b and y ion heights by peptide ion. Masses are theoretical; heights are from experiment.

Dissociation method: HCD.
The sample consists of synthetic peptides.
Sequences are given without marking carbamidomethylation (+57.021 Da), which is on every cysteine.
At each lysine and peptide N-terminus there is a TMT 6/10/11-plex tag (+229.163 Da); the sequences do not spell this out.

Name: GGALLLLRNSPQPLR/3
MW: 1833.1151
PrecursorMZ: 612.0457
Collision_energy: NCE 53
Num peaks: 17
175.1190 62 y1
287.1917 6 b1
288.2030 3 y2
344.2131 28 b2
385.2558 17 y3
415.2502 100 b3
512.3475 6 b8++
513.3143 1 y4
528.3343 86 b4
569.3689 6 b9++
610.3671 8 y5
612.8849 3 b10++
641.4184 36 b5
697.3992 4 y6
754.5024 10 b6
811.4421 4 y7
867.5865 2 b7

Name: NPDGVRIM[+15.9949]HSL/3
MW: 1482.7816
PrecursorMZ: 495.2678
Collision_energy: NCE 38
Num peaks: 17
110.0706 100 imm H
132.1019 23 y1
219.1339 42 y2
344.2131 53 b1
356.1928 7 y3
434.7455 43 b6++
436.2446 22 y7++
441.2659 2 b2
464.7553 3 y8++
491.2876 27 b7++
556.2928 83 b3
564.8053 68 b8++
570.7952 2 y10++
613.3143 14 b4
633.3347 13 b9++
676.8508 3 b10++
712.3827 5 b5

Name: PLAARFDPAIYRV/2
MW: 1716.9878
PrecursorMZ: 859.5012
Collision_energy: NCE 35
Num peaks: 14
274.1874 1 y2
437.2507 1 y3
440.3070 4 b2
500.7925 15 b7++
511.3441 4 b3
582.3813 3 b4
584.8375 2 b9++
641.3795 4 b10++
718.4246 100 y6
722.9111 3 b11++
738.4824 2 b5
800.9617 5 b12++
1000.5778 86 b7
1444.8149 1 b11

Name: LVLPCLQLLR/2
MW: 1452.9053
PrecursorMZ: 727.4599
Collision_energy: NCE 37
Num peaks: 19
175.1190 42 y1
288.2030 5 y2
343.2543 81 b1
401.2871 4 y3
442.3227 88 b2
450.2602 3 y7++
529.3456 4 y4
555.4067 91 b3
642.4297 5 y5
652.4595 1 b4
802.4604 5 y6
812.4902 30 b5
899.5131 100 y7
925.5742 17 b6
1012.5972 53 y8
1053.6328 22 b7
1111.6656 69 y9
1166.7169 10 b8
1279.8009 9 b9

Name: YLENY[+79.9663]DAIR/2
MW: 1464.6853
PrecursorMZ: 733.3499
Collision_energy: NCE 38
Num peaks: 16
175.1190 95 y1
288.2030 13 y2
359.2401 100 y3
393.2336 56 b1
474.2671 5 y4
506.3176 31 b2
635.3602 29 b3
717.2968 4 y5
749.4031 23 b4
831.3397 17 y6
960.3823 5 y7
992.4328 7 b5
1073.4663 21 y8
1107.4597 48 b6
1178.4968 25 b7
1291.5809 17 b8

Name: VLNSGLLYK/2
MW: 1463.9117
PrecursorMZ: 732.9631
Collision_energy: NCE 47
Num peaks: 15
329.2386 100 b1
376.2757 46 y1
442.3227 38 b2
539.3391 39 y2
556.3656 27 b3
643.3976 16 b4
652.4232 17 y3
700.4191 47 b5
765.5072 4 y4
813.5032 21 b6
822.5287 5 y5
909.5607 8 y6
926.5872 6 b7
1023.6036 3 y7
1136.6876 2 y8

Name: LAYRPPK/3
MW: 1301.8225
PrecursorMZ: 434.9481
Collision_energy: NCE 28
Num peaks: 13
237.1679 4 y2++
285.6943 51 y3++
343.2543 11 b1
367.2315 100 b4++
376.2757 32 y1
414.2914 28 b2
415.7579 3 b5++
445.2765 3 y5++
473.3285 26 y2
480.7950 22 y6++
570.3813 60 y3
577.3547 20 b3
733.4558 3 b4

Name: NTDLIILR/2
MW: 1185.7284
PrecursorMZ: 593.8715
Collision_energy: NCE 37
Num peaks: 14
175.1190 100 y1
288.2030 7 y2
344.2131 10 b1
401.2871 6 y3
445.2608 4 b2
514.3712 4 y4
560.2878 63 b3
627.4552 49 y5
673.3718 66 b4
742.4822 7 y6
786.4559 70 b5
843.5298 11 y7
899.5400 29 b6
1012.6240 22 b7

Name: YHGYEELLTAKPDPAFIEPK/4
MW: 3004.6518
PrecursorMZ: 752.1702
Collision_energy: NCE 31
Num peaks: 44
237.1679 18 y2++
294.1606 1 b3++
375.6923 4 b4++
376.2757 13 y1
393.2336 2 b1
440.2136 13 b5++
473.3285 100 y2
504.7349 75 b6++
515.8104 3 y7++
561.2769 56 b7++
587.3139 4 b3
588.6626 9 b11+++
602.3711 25 y3
617.8189 15 b8++
621.8502 2 y9++
668.3428 8 b9++
691.7067 1 b14+++
703.8613 1 b10++
715.4551 13 y4
750.3773 4 b4
752.7679 13 y16+++
764.4086 2 b16+++
800.4792 7 y10++
835.9977 10 y11++
862.5236 6 y5
879.4199 4 b5
882.4902 75 b11++
886.5215 25 y12++
933.5607 2 y6
943.0636 14 y13++
988.5301 23 b13++
999.6057 3 y14++
1008.4624 8 b6
1030.6134 14 y7
1064.1270 2 y15++
1072.5751 16 b15++
1121.5465 7 b7
1128.6482 2 y16++
1145.6404 2 y8
1146.1093 20 b16++
1202.6512 3 b17++
1234.6306 3 b8
1242.6931 12 y9
1267.1726 5 b18++

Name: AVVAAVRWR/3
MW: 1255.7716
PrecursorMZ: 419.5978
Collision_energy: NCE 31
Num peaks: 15
175.1190 45 y1
301.2073 18 b1
308.6875 5 y4++
361.1983 27 y2
379.7246 5 y6++
400.2757 100 b2
429.2589 9 y7++
448.7976 59 b7++
478.7931 18 y8++
499.3441 82 b3
541.8372 14 b8++
570.3813 59 b4
641.4184 36 b5
687.4049 9 y5
758.4420 5 y6